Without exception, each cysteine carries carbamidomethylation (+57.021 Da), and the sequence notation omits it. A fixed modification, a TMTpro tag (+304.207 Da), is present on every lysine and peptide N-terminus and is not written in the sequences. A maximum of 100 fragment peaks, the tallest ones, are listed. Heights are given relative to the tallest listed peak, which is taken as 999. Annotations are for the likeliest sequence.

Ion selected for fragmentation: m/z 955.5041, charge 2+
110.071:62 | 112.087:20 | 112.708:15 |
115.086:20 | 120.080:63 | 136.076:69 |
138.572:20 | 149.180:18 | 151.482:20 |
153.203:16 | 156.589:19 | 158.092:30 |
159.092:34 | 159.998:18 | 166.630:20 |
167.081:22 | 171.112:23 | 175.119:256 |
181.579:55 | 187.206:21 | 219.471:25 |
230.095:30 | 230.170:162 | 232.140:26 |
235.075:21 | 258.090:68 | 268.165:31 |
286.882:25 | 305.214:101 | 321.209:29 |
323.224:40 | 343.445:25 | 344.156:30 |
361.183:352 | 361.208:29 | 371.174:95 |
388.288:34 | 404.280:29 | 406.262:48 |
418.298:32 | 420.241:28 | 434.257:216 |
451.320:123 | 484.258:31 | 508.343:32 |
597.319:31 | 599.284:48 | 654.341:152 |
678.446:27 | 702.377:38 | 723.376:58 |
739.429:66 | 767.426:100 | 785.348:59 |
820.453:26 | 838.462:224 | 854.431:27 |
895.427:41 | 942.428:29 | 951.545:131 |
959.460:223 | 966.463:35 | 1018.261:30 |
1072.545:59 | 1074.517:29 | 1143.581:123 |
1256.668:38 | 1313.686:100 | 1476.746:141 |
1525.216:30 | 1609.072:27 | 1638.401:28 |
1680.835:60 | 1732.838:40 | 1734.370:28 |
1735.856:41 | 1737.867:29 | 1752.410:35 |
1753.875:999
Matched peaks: immonium R-17 112.09 | immonium Y 136.08 | y1-17 158.09 | int(GI) 171.11 | y1 175.12 | int(PC-28) 230.10 | int(PC) 258.09 | cleaved tag 305.21 | y3-17 344.16 | y3 361.18 | int(LPC) 371.17 | a1 406.26 | b1 434.26 | int(LPCL) 484.26 | b2 597.32 | int(PCLLD) 599.28 | b3 654.34 | y6 702.38 | a4 739.43 | b4 767.43 | b5-18 820.45 | b5 838.46 | y8-17 942.43 | b6 951.55 | y8 959.46 | y9 1072.55 | y10 1143.58 | y11 1256.67 | y12 1313.69 | y13 1476.75
ID: EYGIALPCLLDADR (99%)
Elemental formula: C78[13C]7H137N19[15N]2O26S | Backbone bonds with an ion: 9 of 13 | Protein: NEDD8 ultimate buster 1 (Nub1, P54729) | Residues: 251-264 | Protein's organism: Mus musculus

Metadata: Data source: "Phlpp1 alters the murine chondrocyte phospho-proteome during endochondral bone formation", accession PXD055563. The sample is from Mus musculus. The sample: material: chondrocytes; extract: total protein (unenriched); fraction: 04. The protein sample was treated with trypsin for digestion. Instrument used: Orbitrap Fusion Lumos.